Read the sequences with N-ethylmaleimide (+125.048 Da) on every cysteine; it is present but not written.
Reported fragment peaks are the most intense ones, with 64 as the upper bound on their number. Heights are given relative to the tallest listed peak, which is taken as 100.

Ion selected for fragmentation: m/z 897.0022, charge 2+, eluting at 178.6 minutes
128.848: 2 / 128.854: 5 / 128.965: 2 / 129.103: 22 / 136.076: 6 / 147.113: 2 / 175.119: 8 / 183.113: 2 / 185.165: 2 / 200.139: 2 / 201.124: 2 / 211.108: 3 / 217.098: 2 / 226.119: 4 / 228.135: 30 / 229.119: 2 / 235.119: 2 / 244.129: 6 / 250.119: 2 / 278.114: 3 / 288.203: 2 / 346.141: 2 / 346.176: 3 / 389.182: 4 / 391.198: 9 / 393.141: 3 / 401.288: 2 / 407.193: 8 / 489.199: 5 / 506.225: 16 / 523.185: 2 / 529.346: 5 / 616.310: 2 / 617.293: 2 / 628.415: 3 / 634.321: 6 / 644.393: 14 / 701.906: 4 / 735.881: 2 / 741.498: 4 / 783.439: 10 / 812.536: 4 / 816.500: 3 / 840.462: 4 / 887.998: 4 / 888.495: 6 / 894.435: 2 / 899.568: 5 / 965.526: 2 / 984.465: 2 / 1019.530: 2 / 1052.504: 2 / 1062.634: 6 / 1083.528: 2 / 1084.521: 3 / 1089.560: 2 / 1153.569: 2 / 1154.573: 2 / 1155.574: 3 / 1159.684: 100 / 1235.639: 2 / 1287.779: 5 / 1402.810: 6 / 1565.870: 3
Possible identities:
- LNYDKPYSALVQIIR (confidence 99%)
Molecular formula: C83H133N21O23 | Precursor mass error: +0.9 ppm | Backbone bonds with an ion: 14 of 14 | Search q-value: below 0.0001 | Observed mass: 1791.990 Da | Order taken from the database: none
Annotation:
128.848: 2 "unassigned" / 128.854: 5 "unassigned" / 128.965: 2 "unassigned" / 129.103: 22 "unassigned" / 136.076: 6 "immonium Y" / 147.113: 2 "unassigned" / 175.119: 8 "y1+" / 183.113: 2 "unassigned" / 185.165: 2 "unassigned" / 200.139: 2 "a2+" / 201.124: 2 "unassigned" / 211.108: 3 "b2-NH3+" / 217.098: 2 "unassigned" / 226.119: 4 "unassigned" / 228.135: 30 "b2+" / 229.119: 2 "unassigned" / 235.119: 2 "unassigned" / 244.129: 6 "int DK" / 250.119: 2 "int NY-CO" / 278.114: 3 "int NY" / 288.203: 2 "y2+" / 346.141: 2 "unassigned" / 346.176: 3 "unassigned" / 389.182: 4 "unassigned" / 391.198: 9 "b3+" / 393.141: 3 "int NYD" / 401.288: 2 "y3+" / 407.193: 8 "int YDK" / 489.199: 5 "b4-NH3+" / 506.225: 16 "b4+" / 523.185: 2 "unassigned" / 529.346: 5 "y4+" / 616.310: 2 "b5-H2O+" / 617.293: 2 "b5-NH3+" / 628.415: 3 "y5+" / 634.321: 6 "b5+" / 644.393: 14 "y11++" / 701.906: 4 "y12++" / 735.881: 2 "unassigned" / 741.498: 4 "y6+" / 783.439: 10 "y13++" / 812.536: 4 "y7+" / 816.500: 3 "unassigned" / 840.462: 4 "y14++" / 887.998: 4 "prec-H2O++" / 888.495: 6 "prec-NH3++" / 894.435: 2 "b7+" / 899.568: 5 "y8+" / 965.526: 2 "unassigned" / 984.465: 2 "unassigned" / 1019.530: 2 "unassigned" / 1052.504: 2 "b9+" / 1062.634: 6 "y9+" / 1083.528: 2 "unassigned" / 1084.521: 3 "unassigned" / 1089.560: 2 "unassigned" / 1153.569: 2 "unassigned" / 1154.573: 2 "unassigned" / 1155.574: 3 "unassigned" / 1159.684: 100 "y10+" / 1235.639: 2 "unassigned" / 1287.779: 5 "y11+" / 1402.810: 6 "y12+" / 1565.870: 3 "y13+"

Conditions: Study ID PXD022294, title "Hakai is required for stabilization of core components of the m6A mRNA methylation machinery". Species: Drosophila melanogaster. Recorded for this sample: strain: S2R+; material: cells; genotype: control knockdown (lacZ dsRNA). The peptides come from proteins digested with trypsin. Mass spectrometer: Q Exactive Plus. Fragmentation method: HCD.